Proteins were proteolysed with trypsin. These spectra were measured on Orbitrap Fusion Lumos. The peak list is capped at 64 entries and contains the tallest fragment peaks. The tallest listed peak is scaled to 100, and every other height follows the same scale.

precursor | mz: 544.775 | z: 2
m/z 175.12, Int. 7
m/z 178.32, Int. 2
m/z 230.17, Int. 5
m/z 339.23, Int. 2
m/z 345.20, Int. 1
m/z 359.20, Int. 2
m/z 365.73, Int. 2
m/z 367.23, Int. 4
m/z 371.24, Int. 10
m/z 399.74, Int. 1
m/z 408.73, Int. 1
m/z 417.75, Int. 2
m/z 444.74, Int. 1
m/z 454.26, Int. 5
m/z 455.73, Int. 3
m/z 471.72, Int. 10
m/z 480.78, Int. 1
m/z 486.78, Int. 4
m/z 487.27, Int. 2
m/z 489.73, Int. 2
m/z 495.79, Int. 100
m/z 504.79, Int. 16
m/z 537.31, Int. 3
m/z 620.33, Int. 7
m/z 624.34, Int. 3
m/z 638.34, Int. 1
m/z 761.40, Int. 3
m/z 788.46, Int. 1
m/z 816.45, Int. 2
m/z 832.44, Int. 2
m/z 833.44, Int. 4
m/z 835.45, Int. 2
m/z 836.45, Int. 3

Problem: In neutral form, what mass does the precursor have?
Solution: Take the m/z, subtract 1.00728, multiply what remains by 2, and you get 1087.535 Da.

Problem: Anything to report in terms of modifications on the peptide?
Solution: Modified: yes (a TMT 6/10/11-plex tag on the N-terminus and phosphorylation on S4).

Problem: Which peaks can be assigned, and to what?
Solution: y1 +R = 175.12; y3 +PV = 371.24; b1 +[TMT6plex]-H = 367.23; b2 +S = 454.26; y5-H3PO4 = 537.31; y6-H3PO4 = 624.34; b4-H3PO4 = 620.33; b5-H3PO4(2+) = 359.20; b6-H3PO4 = 816.45; b6-H3PO4(2+) = 408.73; a1 = 339.23; precursor-H3PO4(2+) = 495.79; intact tag = 230.17

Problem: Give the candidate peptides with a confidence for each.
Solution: [TMT6plex]-HSPS[Phospho]PVR 0.98

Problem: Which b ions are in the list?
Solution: b1 and b2.